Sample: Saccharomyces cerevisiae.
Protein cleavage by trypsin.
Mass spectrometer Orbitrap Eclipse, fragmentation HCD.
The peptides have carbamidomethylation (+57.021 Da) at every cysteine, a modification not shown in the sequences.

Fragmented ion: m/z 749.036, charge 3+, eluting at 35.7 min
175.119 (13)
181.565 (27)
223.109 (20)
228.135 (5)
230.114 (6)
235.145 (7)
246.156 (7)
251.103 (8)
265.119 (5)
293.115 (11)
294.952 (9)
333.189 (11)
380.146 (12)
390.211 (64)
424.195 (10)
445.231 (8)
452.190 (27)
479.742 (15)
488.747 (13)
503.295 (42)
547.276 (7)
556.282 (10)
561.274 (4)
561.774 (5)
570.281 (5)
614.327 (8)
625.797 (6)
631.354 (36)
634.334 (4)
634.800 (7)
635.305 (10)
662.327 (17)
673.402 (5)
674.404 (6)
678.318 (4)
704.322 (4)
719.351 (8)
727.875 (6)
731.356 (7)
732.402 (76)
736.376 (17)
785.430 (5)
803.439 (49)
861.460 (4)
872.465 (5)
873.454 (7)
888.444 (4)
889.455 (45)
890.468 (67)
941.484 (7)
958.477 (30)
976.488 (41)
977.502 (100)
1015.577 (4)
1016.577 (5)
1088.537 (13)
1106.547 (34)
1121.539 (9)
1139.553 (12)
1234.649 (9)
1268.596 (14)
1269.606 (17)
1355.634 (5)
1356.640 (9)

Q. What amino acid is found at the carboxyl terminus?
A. R, arginine.

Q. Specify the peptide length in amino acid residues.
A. Length: 21 residues.

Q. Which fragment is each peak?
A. 175.119 = y1 | 223.109 = int. SY-CO | 228.135 = int. GK[Acetyl] | 230.114 = int. TQ | 246.156 = y2 | 251.103 = int. SY | 265.119 = int. YE-CO | 293.115 = int. YE | 333.189 = y3 | 380.146 = int. SYE | 390.211 = y4 | 424.195 = a4 | 445.231 = b8++ | 452.190 = b4 | 479.742 = b9-H2O++ | 488.747 = b9++ | 503.295 = y5 | 561.274 = b10-H2O++ | 561.774 = b10-H2O++ isotope | 570.281 = b10++ | 614.327 = y6-NH3 | 625.797 = b11-H2O++ | 631.354 = y6 | 634.334 = a6 | 634.800 = b11++ | 635.305 = y12++ | 662.327 = b6 | 678.318 = b12++ | 719.351 = b7 | 732.402 = y7 | 785.430 = y8-H2O | 803.439 = y8 | 861.460 = a8 | 872.465 = y9-H2O | 888.444 = y17-H2O++ | 889.455 = b8 | 890.468 = y9 | 958.477 = b9-H2O | 976.488 = b9 | 977.502 = y10 | 1088.537 = y11-H2O | 1106.547 = y11 | 1121.539 = b10-H2O | 1139.553 = b10 | 1268.596 = b11 | 1269.606 = y12 | 1355.634 = b12 | 1356.640 = y13

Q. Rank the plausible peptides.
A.
1. ADQHPIGK[Acetyl]SYESSATQLGSAR (0.99)

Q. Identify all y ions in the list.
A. y1, y2, y3, y4, y5, y6, y7, y8, y9, y10, y11, y12 and y13.

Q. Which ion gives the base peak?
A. You are looking at y10 at m/z 977.502, which corresponds to the last 10 residues (SSATQLGSAR), charge 1+.